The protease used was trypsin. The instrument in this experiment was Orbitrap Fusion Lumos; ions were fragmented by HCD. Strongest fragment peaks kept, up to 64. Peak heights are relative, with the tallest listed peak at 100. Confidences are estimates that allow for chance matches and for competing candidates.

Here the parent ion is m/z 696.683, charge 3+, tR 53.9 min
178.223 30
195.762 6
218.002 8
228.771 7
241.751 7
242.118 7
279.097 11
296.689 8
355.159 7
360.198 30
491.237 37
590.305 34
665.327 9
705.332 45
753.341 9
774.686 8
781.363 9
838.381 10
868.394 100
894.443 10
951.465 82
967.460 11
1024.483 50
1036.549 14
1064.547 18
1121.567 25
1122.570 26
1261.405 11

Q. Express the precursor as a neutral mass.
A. 2087.027 Da = 3 × (m/z − 1.00728).

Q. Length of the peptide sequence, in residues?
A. Number of residues: 20.

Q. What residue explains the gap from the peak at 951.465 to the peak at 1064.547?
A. Measured gap 113.082 versus residue mass 113.084: a match to leucine or isoleucine (L/I).

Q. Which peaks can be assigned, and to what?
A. 868.394 [y8] | 951.465 [b9] | 1024.483 [y10] | 705.332 [y7] | 491.237 [y5] | 590.305 [y6] | 360.198 [y4] | 1122.570 [b11 isotope] | 1121.567 [b11] | 1064.547 [b10] | 1036.549 [a10] | 967.460 [y9] | 279.097 [int. YD] | 894.443 [b8] | 781.363 [b7]

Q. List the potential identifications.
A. FDRAYAGLGIGVYDVMGAGR
P(correct): 99%
Not ruled out: none in contention

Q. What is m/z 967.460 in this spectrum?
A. The identity of the m/z 967.460 peak is y9: the last 9 residues (VYDVMGAGR), charge 1+.

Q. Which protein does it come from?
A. Glycerol-3-phosphate dehydrogenase (MSMEG_6761, A0R730), residues 117 to 136 (other genes whose proteins hold it: 1).